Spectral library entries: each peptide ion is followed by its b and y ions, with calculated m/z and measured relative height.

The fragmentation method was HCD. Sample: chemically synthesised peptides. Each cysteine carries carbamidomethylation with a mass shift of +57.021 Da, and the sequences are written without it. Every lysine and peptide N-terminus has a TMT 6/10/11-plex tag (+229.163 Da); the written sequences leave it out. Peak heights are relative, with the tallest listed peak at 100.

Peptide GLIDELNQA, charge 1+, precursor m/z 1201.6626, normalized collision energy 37
287.192 32 b1
400.276 60 b2
513.360 22 b3
628.387 100 b4
757.429 51 b5
870.513 11 b6
984.556 10 b7
1112.615 2 b8

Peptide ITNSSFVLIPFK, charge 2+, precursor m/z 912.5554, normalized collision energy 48
343.254 100 b1
376.276 80 y1
444.302 46 b2
523.344 27 y2
558.345 41 b3
620.397 83 y3
645.377 52 b4
732.409 96 b5
879.477 82 b6
978.546 33 b7
1091.630 8 b8

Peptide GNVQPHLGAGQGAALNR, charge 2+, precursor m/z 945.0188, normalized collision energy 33
175.119 21 y1
287.192 12 b1
289.162 4 y2
401.235 52 b2
402.246 8 y3
500.303 56 b3
516.793 6 b8++
544.320 4 y5
552.312 5 b9++
580.822 3 b10++
582.815 4 y12++
601.342 12 y6
628.362 98 b4
631.342 4 y13++
644.852 4 b11++
673.362 11 b12++
695.371 2 y14++
708.881 8 b13++
725.414 5 b5
729.400 4 y7
744.399 8 b14++
744.905 3 y15++
786.422 12 y8
800.941 2 b15++
857.459 9 y9
857.963 2 b16++
862.473 26 b6
914.480 47 y10
975.557 9 b7
1027.564 29 y11
1032.579 5 b8
1103.616 4 b9
1160.637 2 b10
1164.623 15 y12
1261.676 100 y13
1288.696 2 b11
1345.717 1 b12
1389.735 14 y14
1416.755 2 b13
1487.792 1 b14
1488.803 6 y15
1602.846 3 y16
1714.919 8 b16

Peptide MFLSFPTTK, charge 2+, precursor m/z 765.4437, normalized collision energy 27
361.211 41 b1
376.276 22 y1
477.323 7 y2
508.279 35 b2
578.371 5 y3
621.363 47 b3
675.424 100 y4
708.395 38 b4
822.492 33 y5
855.464 63 b5
909.524 53 y6
1022.608 22 y7
1154.612 8 b8
1169.677 30 y8

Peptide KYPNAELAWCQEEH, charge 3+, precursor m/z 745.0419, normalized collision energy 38
156.077 91 y1
285.119 9 y2
294.218 8 b1++
375.749 9 b2++
414.162 6 y3
424.276 1 b3++
481.297 23 b4++
516.816 21 b5++
581.337 100 b6++
587.428 20 b1
637.879 68 b7++
673.398 82 b8++
702.251 3 y5
750.491 14 b2
766.437 7 b9++
846.453 3 b10++
888.331 2 y6
910.482 2 b11++
961.587 3 b4
1032.624 2 b5
1039.525 2 b13++
1161.667 12 b6
1274.751 5 b7
1345.788 6 b8

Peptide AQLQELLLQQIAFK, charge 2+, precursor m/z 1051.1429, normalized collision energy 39
301.207 42 b1
376.276 66 y1
429.266 73 b2
523.344 60 y2
542.350 35 b3
594.381 68 y3
595.379 7 y8++
670.409 44 b4
707.465 24 y4
799.451 100 b5
835.524 24 y5
912.535 88 b6
963.582 27 y6
1025.619 76 b7
1076.667 26 y7
1138.703 39 b8
1189.751 15 y8
1266.762 19 b9
1302.835 8 y9
1394.820 11 b10
1431.877 8 y10
1507.905 7 b11

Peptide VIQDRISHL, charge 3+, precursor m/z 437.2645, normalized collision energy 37
132.102 23 y1
269.161 13 y2
313.193 3 y5++
329.239 55 b1
356.193 7 y3
421.258 91 b5++
434.735 2 y7++
442.323 29 b2
469.277 5 y4
477.800 16 b6++
491.277 4 y8++
521.316 100 b7++
570.381 12 b3
589.846 25 b8++
625.378 2 y5
685.408 28 b4
740.405 3 y6
841.509 2 b5
868.464 8 y7
981.548 7 y8
1041.625 4 b7